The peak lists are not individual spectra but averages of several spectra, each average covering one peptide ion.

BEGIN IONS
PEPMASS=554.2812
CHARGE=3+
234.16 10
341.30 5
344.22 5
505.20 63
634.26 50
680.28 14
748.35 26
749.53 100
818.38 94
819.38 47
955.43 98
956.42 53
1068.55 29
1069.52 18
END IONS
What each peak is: y5 (505.20) | y6 (634.26) | y14(2+) (749.53) | y8 (818.38) | y8 isotope (819.38) | y9 (955.43) | y9 isotope (956.42) | y10 (1068.55) | y10 isotope (1069.52)
Suggested sequence: YSDNLLHALEGVSSR
Certainty: 90%
Competing matches: n/a
Theoretical neutral mass: 1659.8216 Da; Order taken from the database: S2-L5, A8-L9, G11-R15

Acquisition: Origin (species): Zea mays. Which fragmentation method? HCD. Low-resolution MS/MS; allow 0.5 m/z on fragment masses.